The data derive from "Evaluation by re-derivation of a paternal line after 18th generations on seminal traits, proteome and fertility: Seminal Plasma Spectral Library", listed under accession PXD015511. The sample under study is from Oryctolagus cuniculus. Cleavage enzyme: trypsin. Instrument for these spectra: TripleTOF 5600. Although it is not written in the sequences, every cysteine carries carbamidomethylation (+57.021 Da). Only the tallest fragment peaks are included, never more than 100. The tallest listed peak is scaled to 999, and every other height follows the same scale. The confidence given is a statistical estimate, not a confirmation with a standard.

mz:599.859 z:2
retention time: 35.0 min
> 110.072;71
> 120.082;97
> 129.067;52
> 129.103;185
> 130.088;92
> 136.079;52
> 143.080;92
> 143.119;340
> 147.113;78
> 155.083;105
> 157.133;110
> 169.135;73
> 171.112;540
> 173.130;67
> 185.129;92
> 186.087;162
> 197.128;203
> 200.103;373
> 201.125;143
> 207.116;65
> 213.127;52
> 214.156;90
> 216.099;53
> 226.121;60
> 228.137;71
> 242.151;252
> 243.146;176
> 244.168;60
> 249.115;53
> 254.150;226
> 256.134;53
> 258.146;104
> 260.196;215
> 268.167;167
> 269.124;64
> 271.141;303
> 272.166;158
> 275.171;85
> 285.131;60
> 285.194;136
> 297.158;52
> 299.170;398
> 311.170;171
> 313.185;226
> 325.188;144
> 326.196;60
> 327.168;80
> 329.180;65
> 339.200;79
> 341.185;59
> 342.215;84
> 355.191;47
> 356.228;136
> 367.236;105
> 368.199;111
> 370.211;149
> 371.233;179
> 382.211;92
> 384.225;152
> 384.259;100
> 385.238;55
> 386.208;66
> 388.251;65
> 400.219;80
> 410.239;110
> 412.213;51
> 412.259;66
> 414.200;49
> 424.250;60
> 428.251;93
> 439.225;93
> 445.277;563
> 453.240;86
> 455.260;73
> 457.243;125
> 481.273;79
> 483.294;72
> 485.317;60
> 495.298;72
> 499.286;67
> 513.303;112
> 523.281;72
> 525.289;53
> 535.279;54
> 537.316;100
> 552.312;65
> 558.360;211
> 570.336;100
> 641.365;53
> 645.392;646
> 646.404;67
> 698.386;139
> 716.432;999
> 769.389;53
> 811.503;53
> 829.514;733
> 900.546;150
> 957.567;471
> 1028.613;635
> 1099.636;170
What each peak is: y1 +K at 147.113; y2 +L at 260.196; y3 +Q at 388.251; y4 +G at 445.277; y5 +L at 558.360; y6 +S at 645.392; y7 +A at 716.432; y8 +L at 829.514; y9 +A at 900.546; y10 +G at 957.567; y11 +A at 1028.613; y12 +A at 1099.636; b2 +VA at 171.112; b3 +A at 242.151; b4 +G at 299.170; b5 +A at 370.211; b6 +L at 483.294; b8 +AS at 641.365; y1-H2O at 129.103; y1-NH3 at 130.088; y3-NH3 at 371.233; y4-NH3 at 428.251; y8-H2O at 811.503; a2 at 143.119; a3 at 214.156; a5 at 342.215; internal AG at 129.067; internal AA at 143.080; internal AL-CO at 157.133; internal SL-CO at 173.130; internal AL at 185.129; internal GQ at 186.087; internal AAG at 200.103; internal SL at 201.125; internal SLG at 258.146; internal AAGA at 271.141; internal AGAL at 313.185; internal ASLG at 329.180
Sequences that fit:
- VAAGALASLGQLK 99%
Elemental formula: C53H95N15O16; Calculated monoisotopic mass: 1197.7081 Da; Explained intensity: 63%; Bond coverage: 12 of 12; Precursor neutral mass: 1197.703 Da; Stretches of unproven order: none